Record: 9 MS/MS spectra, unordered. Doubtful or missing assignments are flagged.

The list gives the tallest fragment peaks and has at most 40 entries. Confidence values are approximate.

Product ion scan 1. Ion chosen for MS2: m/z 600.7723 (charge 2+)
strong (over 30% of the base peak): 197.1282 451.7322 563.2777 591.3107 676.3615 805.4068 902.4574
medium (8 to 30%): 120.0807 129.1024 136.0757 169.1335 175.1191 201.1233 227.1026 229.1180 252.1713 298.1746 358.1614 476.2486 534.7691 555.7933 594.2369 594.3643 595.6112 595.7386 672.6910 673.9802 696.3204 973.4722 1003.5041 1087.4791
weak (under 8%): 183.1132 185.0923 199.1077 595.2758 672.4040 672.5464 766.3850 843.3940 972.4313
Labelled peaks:
* 595.28 = y5
* 696.32 = y6
* 843.39 = y7
* 972.43 = y8
* 1087.48 = y9
* 229.12 = b2
* 358.16 = b3
* 129.10 = y1-H2O
* 201.12 = a2
* 120.08 = Imm-F
Candidates:
  LDEFTN[Deamidated]DFAK | 0.80
  anything else | 0.20
Neutral mass: 1199.530 Da

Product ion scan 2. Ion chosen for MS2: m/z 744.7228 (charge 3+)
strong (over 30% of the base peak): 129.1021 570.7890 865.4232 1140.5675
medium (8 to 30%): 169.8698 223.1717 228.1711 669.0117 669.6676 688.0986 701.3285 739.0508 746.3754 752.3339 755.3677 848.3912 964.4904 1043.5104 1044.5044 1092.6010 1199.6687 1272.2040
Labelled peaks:
* 1043.51 = y10
* 1140.57 = y11
* 570.79 = y11++
* 752.33 = b7
* 865.42 = b8
* 964.49 = b9
* 1092.60 = b10
* 129.10 = y1-H2O
* 848.39 = b8-NH3
* 739.05 = parent-NH3+++
* 228.17 = int(VK)
* 1044.50 = y10 isotope
Candidates:
  IN[Deamidated]HSNNAIVKPPEMTPQAAAK | 0.35
  INHSN[Deamidated]NAIVKPPEMTPQAAAK | 0.30
  INHSNN[Deamidated]AIVKPPEMTPQAAAK | 0.25
  anything else | 0.10
Neutral mass: 2231.147 Da

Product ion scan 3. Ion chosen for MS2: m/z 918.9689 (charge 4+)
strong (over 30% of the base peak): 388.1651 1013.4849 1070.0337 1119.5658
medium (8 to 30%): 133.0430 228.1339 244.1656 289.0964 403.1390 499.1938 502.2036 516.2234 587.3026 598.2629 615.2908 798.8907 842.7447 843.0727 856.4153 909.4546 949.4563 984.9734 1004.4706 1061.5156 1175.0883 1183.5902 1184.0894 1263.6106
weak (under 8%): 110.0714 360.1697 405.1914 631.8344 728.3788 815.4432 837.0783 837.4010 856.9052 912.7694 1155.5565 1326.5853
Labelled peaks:
* 909.45 = y9
* 1013.48 = y19++
* 1070.03 = y20++
* 1155.56 = y22++
* 631.83 = b11++
* 1004.47 = y19-H2O++
* 1061.52 = y20-NH3++
* 587.30 = b10-H2O++
* 110.07 = Imm-H
Candidates:
  LLQHYQLHSAAVNGLSFHPSGN[Deamidated]YLITASSDSTLK via the M+2 peak | 0.25
  LLQHYQLHSAAVN[Deamidated]GLSFHPSGNYLITASSDSTLK via the M+2 peak | 0.20
  anything else | 0.55
Neutral mass: 3671.846 Da (M+2 peak)

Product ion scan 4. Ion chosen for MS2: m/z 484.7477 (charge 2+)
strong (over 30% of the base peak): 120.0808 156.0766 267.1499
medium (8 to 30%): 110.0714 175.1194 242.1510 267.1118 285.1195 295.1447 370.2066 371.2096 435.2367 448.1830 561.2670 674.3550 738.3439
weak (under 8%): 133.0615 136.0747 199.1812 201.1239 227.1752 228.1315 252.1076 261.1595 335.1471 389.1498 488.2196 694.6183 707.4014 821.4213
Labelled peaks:
* 156.08 = y1
* 285.12 = y2
* 448.18 = y3
* 561.27 = y4
* 674.36 = y5
* 821.42 = y6
* 295.14 = b2
* 267.11 = y2-H2O
* 267.15 = a2
* 199.18 = int(IL-CO)
* 227.18 = int(IL)
* 261.16 = int(FI)
* 110.07 = Imm-H
* 120.08 = Imm-F
* 136.07 = Imm-Y
Candidates:
  FFILYEH | 0.99
Share of listed intensity explained: 74%
Neutral mass: 967.481 Da
Cleavage: one end was not made by the enzyme

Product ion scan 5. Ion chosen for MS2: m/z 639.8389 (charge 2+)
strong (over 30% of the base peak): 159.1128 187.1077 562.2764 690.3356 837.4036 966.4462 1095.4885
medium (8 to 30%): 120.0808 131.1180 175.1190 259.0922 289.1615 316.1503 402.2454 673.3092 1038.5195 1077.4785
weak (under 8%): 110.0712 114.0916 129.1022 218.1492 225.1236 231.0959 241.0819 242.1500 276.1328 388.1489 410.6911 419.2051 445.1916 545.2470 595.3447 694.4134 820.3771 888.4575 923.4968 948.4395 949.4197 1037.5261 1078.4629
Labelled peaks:
* 218.15 = y2
* 595.34 = y5
* 694.41 = y6
* 1037.53 = y9
* 242.15 = b2
* 948.44 = b8
* 129.10 = y1-H2O
* 225.12 = b2-NH3
Candidates:
  LQNNN[Deamidated]VYTIAK | 0.50
  LQNN[Deamidated]NVYTIAK | 0.30
  LQN[Deamidated]NNVYTIAK | 0.05
  anything else | 0.15
Neutral mass: 1277.663 Da

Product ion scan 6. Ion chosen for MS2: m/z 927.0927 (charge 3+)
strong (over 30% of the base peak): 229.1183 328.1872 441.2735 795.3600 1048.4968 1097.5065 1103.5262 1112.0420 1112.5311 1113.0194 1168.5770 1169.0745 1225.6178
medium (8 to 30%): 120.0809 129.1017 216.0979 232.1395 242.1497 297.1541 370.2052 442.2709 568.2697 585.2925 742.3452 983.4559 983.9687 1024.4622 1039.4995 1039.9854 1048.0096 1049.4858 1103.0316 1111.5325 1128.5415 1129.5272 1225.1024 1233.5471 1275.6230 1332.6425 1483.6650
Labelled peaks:
* 232.14 = y2
* 795.36 = y7
* 1128.54 = y10
* 1275.62 = y11
* 1097.51 = y18++
* 216.10 = b2
* 1111.53 = b10
* 297.15 = b3-H2O
* 568.27 = b6-H2O
* 120.08 = Imm-F
Candidates:
  NTVGN[Deamidated]VPLEWYDDFPHVGYDLDGR | 0.50
  NTVGNVPLEWYDDFPHVGYDLDGR via the M+1 peak | 0.35
  anything else | 0.15
Neutral mass: 2778.256 Da

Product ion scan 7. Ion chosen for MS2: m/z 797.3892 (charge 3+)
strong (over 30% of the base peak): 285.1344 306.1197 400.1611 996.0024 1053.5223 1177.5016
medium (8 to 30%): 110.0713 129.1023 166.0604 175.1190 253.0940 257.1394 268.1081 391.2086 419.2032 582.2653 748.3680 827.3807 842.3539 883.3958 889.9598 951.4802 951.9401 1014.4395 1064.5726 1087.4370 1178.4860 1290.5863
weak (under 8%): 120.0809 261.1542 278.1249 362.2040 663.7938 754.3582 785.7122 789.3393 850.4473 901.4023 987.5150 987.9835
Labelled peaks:
* 175.12 = y1
* 850.45 = y7
* 951.48 = y8
* 1064.57 = y9
* 996.00 = y18++
* 1053.52 = y19++
* 748.37 = y20+++
* 285.13 = b2
* 400.16 = b3
* 663.79 = b12++
* 257.14 = a2
* 253.09 = int(HD)
* 110.07 = Imm-H
* 120.08 = Imm-F
Candidates:
  FHDPDSAVVAQHLTNTVFVDR, carrying a sodium ion in place of a proton (+21.982 Da) at an undetermined site | 0.40
  anything else | 0.60
Neutral mass: 2389.146 Da

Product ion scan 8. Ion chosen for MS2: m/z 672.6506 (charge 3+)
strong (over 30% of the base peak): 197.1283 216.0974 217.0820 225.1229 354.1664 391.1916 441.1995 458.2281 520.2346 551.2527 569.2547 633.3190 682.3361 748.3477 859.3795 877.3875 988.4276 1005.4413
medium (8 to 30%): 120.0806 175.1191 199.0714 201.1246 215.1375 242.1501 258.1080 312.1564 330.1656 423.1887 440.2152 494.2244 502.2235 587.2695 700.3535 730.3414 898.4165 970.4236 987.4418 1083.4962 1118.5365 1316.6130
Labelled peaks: -
Candidates: none found
Neutral mass: 2014.930 Da

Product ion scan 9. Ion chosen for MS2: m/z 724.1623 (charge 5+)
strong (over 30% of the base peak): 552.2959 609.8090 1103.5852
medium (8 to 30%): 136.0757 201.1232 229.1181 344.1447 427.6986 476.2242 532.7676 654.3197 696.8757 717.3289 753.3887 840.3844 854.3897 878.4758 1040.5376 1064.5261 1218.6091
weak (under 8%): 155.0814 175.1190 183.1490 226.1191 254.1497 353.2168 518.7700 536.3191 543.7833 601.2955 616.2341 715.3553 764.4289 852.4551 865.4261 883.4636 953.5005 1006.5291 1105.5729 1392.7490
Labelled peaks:
* 654.32 = y6
* 753.39 = y7
* 852.46 = y8
* 953.50 = y9
* 1040.54 = y10
* 1392.75 = y14
* 696.88 = y14++
* 552.30 = y16+++
* 854.39 = b6
* 427.70 = b6++
* 476.22 = b7++
* 1064.53 = b8
* 532.77 = b8++
* 1218.61 = b10
* 609.81 = b10++
* 840.38 = b14++
* 601.30 = b10-NH3++
* 155.08 = int(PG)
* 201.12 = int(TV)
* 226.12 = int(QP)
* 254.15 = int(VPG)
* 353.22 = int(VPGV)
* 136.08 = Imm-Y
Candidates:
  RPH[Carbamidomethyl]DYQPLPGMSENPSVYVPGVVSTVVPDSAHK | 0.20
  RPHD[Carbamidomethyl]YQPLPGMSENPSVYVPGVVSTVVPDSAHK | 0.05
  [Carbamidomethyl]-RPHDYQPLPGMSENPSVYVPGVVSTVVPDSAHK | 0.05
  anything else | 0.70
Neutral mass: 3615.775 Da

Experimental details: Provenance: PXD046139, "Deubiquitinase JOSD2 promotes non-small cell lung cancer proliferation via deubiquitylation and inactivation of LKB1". The sample comes from Homo sapiens. The study asks how the deubiquitinase JOSD2 promotes non-small cell lung cancer growth, and it identifies LKB1 as a substrate whose kinase activity JOSD2 suppresses. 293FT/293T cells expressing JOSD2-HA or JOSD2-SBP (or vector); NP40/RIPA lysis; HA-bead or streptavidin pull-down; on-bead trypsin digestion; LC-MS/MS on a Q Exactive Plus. Recorded for this sample: material: cell lysate affinity pull-down. Digestion of the proteins employed trypsin. MS2 spectra: HCD, acquired on Q Exactive Plus.